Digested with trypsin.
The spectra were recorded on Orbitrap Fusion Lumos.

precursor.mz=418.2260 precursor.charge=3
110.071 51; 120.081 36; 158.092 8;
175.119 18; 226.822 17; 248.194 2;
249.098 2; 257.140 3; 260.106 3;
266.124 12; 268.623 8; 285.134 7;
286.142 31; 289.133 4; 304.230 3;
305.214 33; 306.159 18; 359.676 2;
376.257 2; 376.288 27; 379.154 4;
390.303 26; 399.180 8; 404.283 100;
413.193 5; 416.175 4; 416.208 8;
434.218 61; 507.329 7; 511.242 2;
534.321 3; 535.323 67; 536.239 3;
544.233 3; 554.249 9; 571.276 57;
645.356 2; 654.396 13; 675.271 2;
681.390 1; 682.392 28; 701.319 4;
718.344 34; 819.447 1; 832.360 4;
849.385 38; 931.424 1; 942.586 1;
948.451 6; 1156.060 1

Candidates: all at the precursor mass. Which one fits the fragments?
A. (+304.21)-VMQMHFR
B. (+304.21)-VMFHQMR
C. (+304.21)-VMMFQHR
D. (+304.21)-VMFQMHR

B

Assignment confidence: 0.99
Identified fragments:
175.119 y1
306.159 y2
434.218 y3
571.276 y4
286.142 y4++
718.344 y5
359.676 y5++
849.385 y6
404.283 b1
535.323 b2
682.392 b3
819.447 b4
158.092 y1-NH3
289.133 y2-NH3
416.208 y3-H2O
554.249 y4-NH3
701.319 y5-NH3
832.360 y6-NH3
376.288 a1
507.329 a2
654.396 a3
257.140 int. FH-CO
260.106 int. QM
266.124 int. HQ
285.134 int. FH
413.193 int. FHQ
416.175 int. MFH
544.233 int. MFHQ
110.071 immonium H
120.081 immonium F
305.214 intact tag